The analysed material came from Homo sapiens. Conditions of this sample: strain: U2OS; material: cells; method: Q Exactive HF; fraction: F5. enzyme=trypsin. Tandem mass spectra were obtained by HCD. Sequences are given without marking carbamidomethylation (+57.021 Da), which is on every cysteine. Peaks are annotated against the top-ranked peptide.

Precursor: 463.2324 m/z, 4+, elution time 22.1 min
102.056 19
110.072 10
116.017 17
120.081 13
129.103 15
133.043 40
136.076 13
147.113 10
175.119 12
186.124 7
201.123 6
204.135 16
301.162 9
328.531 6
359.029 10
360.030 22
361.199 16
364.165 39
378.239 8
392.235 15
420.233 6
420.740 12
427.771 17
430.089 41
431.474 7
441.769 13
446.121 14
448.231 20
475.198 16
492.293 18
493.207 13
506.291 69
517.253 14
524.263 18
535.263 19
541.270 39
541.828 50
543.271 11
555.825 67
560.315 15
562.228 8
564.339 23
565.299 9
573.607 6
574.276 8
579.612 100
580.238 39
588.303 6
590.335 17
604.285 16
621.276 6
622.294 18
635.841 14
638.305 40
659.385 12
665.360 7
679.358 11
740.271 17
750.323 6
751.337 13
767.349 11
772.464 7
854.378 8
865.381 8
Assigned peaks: 147.113 [y1 +K], 204.135 [y2 +G], 364.165 [y3 +C], 493.207 [y4 +E], 580.238 [y5 +S], 740.271 [y6 +C], 541.270 [y13+++], 579.612 [y14+++ +D], 506.291 [b8++], 555.825 [b9++ +V], 635.841 [b10++ +C], 679.358 [b11++ +S], 129.103 [y1-H2O], 186.124 [y2-H2O], 475.198 [y4-H2O], 562.228 [y5-H2O], 201.123 [a2], 102.056 [imm E], 133.043 [imm C(cam)], 136.076 [imm Y]
Peptide call: IDLRPRPYVCSECGK
Certainty: confident
Other possibilities: none
Mods: only the fixed ones | Elemental formula: C78H128N24O24S2 | Calculated mass: 1848.8975 Da | Precursor mass error: +1.6 ppm | Intensity explained: 47% | Bonds covered: 9 of 14 | Protein: Zinc finger protein 749 (ZNF749, O43361) | Protein positions: 549-563 | Precursor neutral mass: 1848.900 Da